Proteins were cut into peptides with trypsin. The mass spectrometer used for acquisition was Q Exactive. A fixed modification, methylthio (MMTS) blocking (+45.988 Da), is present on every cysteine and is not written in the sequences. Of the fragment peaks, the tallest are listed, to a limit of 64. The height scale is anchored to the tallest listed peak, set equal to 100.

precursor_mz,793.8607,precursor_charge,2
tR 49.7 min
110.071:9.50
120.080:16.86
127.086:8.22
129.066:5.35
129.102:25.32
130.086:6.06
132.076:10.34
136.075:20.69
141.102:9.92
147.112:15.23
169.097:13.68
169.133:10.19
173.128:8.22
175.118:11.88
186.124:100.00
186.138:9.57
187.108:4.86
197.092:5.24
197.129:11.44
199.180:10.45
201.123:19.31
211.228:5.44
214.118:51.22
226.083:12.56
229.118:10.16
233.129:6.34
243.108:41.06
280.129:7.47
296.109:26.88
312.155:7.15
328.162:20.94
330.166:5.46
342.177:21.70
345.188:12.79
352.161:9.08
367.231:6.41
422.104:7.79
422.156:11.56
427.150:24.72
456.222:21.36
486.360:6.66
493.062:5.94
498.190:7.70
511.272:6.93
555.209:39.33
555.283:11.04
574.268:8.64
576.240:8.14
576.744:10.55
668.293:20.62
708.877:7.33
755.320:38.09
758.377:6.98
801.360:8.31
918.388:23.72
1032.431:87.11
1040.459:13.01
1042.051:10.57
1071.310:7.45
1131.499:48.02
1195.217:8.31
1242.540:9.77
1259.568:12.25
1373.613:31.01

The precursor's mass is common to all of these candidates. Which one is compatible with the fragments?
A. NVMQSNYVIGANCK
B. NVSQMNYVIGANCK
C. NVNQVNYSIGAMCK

Option C.

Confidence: 99%
Annotated peaks: a2+ = 186.124 | y9+ = 1032.431 | b2+ = 214.118 | y10+ = 1131.499 | int. NQ = 243.108 | y5+ = 555.209 | y7+ = 755.320 | y12+ = 1373.613 | y2+ = 296.109 | y1-H2O+ = 129.102 | y3+ = 427.150 | y8+ = 918.388 | int. VNQ = 342.177 | b4+ = 456.222 | b3+ = 328.162 | imm. Y = 136.075 | y6+ = 668.293 | int. SI = 201.123 | y1+ = 147.112 | y11+ = 1259.568 | b5+ = 555.283 | y11-NH3+ = 1242.540 | int. SI-CO = 173.128 | y4+ = 498.190 | y1-NH3+ = 130.086 | int. GA = 129.066 | b2-NH3+ = 197.092